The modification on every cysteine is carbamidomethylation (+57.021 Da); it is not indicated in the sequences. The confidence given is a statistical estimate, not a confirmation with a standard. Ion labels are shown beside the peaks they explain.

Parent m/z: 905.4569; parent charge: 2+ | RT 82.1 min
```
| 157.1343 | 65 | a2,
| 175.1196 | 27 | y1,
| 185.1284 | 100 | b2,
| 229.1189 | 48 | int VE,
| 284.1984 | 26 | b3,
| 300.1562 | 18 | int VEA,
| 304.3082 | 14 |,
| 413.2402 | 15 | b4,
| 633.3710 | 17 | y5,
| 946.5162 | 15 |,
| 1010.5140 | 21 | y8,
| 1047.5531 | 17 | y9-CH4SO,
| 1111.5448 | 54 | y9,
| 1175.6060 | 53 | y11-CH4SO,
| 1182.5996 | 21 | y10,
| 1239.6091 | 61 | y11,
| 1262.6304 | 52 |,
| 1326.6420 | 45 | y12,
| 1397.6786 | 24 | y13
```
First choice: AIVEASGATFDDVVM[+15.9949]LR
Estimated confidence: high
PTMs: oxidation on M15
Formula: C78H128N20O27S
Calculated monoisotopic mass: 1808.8979 Da
Precursor mass error: +0.8 ppm
Intensity explained: 88%
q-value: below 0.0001
Source protein: RidA family protein (NMQ05_05565, A0ACD4B9K1)
Precursor neutral mass: 1808.899 Da
Stretches of unproven order: A1-I2, F10-D12, V13-L16

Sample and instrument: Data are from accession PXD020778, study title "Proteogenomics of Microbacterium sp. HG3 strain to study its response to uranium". Sample from Microbacterium sp. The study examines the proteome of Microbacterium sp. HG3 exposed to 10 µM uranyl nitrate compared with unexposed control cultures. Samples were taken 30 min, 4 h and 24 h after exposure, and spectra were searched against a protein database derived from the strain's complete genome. The sample: strain: HG3. For digestion, trypsin was used. Mass spectrometer: Q Exactive HF.